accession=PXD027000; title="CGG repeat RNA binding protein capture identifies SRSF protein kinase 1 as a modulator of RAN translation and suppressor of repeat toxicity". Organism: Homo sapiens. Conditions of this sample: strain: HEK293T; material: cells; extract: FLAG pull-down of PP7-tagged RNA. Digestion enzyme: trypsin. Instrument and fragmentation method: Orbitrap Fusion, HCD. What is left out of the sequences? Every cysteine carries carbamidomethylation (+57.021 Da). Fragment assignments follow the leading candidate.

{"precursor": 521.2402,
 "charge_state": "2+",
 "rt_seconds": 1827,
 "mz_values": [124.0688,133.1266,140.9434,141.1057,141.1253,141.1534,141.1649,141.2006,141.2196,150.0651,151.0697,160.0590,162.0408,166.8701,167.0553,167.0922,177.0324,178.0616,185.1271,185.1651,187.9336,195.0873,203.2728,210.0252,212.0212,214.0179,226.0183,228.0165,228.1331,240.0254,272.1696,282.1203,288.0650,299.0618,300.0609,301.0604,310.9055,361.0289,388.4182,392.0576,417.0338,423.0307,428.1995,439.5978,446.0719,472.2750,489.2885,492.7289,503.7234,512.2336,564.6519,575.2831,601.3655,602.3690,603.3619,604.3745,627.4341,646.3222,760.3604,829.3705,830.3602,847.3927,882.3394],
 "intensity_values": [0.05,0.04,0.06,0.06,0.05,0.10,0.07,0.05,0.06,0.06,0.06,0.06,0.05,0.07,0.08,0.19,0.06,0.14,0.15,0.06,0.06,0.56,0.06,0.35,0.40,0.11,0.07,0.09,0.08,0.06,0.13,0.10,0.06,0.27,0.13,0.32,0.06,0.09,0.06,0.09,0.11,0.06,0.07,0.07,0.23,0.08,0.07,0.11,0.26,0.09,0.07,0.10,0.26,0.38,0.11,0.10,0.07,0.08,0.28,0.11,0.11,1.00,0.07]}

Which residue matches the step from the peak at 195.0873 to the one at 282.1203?
The step is 87.0330; serine (S) has residue mass 87.0320 and matches it.

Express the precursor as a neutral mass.
Neutral mass: 1040.466 Da; formula: (m/z − 1.00728) × 2.

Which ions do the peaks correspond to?
847.39: y(7); 195.09: b(2); 760.36: y(6); 167.09: a(2); 185.13: y(1); 830.36: y(7)-NH3; 492.73: y(8)++; 575.28: y(4); 282.12: b(3); 512.23: prec-H2O++; 646.32: y(5)

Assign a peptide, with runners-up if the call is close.
GHSNAFQDR[+10.0083] 0.99

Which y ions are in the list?
y1, y4, y5, y6, y7 and y8.

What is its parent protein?
Elongin-A (ELOA, Q14241), residues 213 to 221.

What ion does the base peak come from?
That's y(7) at m/z 847.3927, in other words the last 7 residues (SNAFQDR), charge 1+.